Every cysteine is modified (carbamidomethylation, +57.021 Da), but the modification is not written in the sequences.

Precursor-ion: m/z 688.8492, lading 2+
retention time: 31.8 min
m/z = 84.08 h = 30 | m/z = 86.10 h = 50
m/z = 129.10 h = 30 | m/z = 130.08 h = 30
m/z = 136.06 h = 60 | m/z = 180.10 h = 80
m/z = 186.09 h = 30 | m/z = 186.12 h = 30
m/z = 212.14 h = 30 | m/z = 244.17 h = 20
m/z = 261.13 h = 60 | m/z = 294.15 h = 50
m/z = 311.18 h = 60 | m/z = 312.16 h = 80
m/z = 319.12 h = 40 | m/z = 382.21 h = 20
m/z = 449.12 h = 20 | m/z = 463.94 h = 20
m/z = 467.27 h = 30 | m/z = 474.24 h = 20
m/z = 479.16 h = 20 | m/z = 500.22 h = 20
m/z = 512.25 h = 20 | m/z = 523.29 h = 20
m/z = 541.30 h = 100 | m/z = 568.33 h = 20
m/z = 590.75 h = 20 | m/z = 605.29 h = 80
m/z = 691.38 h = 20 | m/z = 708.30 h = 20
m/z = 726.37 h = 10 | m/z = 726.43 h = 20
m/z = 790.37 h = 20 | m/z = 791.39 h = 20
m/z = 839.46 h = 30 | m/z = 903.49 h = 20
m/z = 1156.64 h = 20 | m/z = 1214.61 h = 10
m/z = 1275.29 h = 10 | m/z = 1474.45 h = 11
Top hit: IM(+15.99)NVLGQPVDM(+15.99)K
Reliability: very likely, 90%
Modifications: oxidation on M2 and oxidation on M11; Theoretical neutral mass: 1375.6840 Da; Share of listed intensity explained: 44%; Cleavages seen: 5 of 11; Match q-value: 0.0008; Observed mass: 1375.684 Da; Order not shown by the fragments: I1-M2, N3-V4, G6-Q7, P8-D10, M11-K12
Peaks accounted for:
ion	m/z
y5-CH4SO	541.30
internal-PVD	312.16
y5	605.29
b2	261.13
immonium L/I	86.10
y2	294.15
y1-H2O	129.10
y1-NH3	130.08
y8-CH4SO	839.46
internal-GQPV	382.21
b4	474.24
y7	790.37

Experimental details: The peptides result from digestion with trypsin.